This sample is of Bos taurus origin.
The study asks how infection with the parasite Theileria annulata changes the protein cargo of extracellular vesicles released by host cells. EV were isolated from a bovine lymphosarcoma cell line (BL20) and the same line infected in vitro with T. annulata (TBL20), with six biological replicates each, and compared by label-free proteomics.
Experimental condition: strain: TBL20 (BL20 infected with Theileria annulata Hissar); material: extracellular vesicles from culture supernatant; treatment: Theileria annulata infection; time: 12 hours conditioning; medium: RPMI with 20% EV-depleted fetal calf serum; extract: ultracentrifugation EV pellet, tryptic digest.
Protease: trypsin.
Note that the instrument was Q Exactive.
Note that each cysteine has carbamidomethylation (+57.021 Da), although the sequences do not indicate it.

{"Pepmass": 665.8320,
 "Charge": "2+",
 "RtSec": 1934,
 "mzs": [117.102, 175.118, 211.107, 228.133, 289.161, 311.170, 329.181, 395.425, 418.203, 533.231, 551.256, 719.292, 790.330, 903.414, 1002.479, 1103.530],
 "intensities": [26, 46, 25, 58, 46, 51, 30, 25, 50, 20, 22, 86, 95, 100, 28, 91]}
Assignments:
m/z 175.118: y1
m/z 211.107: b2-17
m/z 228.133: b2
m/z 311.170: b3-18
m/z 329.181: b3
m/z 418.203: y3
m/z 533.231: y4
m/z 719.292: y6
m/z 790.330: y7
m/z 903.414: y8
m/z 1002.479: y9
m/z 1103.530: y10
Best candidate: VQTVLAGEDQDR (prob. 0.99)
Modified residues: none
Formula: C54H91N17O22
Monoisotopic mass: 1329.6525 Da
Mass error: -2.3 ppm
Explained intensity: 85%
Bond coverage: 8 of 11
Protein match: LOC510193 protein (LOC510193, A6QP86)
Location: 66-77
Precursor neutral mass: 1329.649 Da
Stretches of unproven order: V1-Q2, G7-E8, Q10-D11